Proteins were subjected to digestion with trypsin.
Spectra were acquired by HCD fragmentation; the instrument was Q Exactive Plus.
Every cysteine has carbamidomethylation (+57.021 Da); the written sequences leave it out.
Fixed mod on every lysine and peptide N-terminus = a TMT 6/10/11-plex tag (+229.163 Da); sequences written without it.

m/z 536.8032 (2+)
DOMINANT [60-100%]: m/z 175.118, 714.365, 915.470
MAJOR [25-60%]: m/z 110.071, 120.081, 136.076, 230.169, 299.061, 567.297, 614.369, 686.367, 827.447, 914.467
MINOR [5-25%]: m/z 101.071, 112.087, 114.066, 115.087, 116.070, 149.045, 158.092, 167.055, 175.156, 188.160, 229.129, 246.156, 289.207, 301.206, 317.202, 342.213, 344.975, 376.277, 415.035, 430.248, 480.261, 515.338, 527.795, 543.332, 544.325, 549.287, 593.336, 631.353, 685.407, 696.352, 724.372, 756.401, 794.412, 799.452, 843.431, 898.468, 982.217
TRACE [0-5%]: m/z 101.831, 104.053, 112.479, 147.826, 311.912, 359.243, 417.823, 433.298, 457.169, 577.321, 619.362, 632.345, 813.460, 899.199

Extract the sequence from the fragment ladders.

Taking the precursor at m/z 536.8032 with its charge of 2+, we get a neutral mass of 1071.592 Da.

y fragments, read from the C-terminus, starting with one water and one proton (19.018):
y1 175.118: +156.100 = R
y2 246.156: +71.038 = A
y3 359.243: +113.087 = L/I
y5 593.336: +234.093 = a gap consistent with A + Y, or F + S, or H + P
y6 756.401: +163.065 = Y
MH+ minus the last y ion: 316.20 = S with the terminal +229.16

Start at 1.007 (a proton) and follow the b series from the N-terminus:
b1 317.202: +316.195 = S with the terminal +229.16
b2 480.261: +163.059 = Y
b3 567.297: +87.036 = S
b4 714.365: +147.068 = F
b5 827.447: +113.082 = L/I
From the last b ion to the whole peptide (MH+ - H2O): 227.14 = a gap consistent with A + R, or L/I + N, or Q + V

SYSFIAR is the matched peptide, and its calculated mass is 1071.592 Da. Caveat: nothing in these steps tells L from I.

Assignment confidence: very high
Labelled peaks: imm(R-NH3) (112.087) | imm(F) (120.081) | imm(Y) (136.076) | y1-NH3 (158.092) | y1 (175.118) | y2-NH3 (229.129) | cleaved tag (230.169) | y2 (246.156) | a1 (289.207) | b1 (317.202) | y3-NH3 (342.213) | y3 (359.243) | b2 (480.261) | prec-H2O^2 (527.795) | b3-H2O (549.287) | b3 (567.297) | y5 (593.336) | a4 (686.367) | b4-H2O (696.352) | b4 (714.365) | y6 (756.401) | a5 (799.452) | b5 (827.447)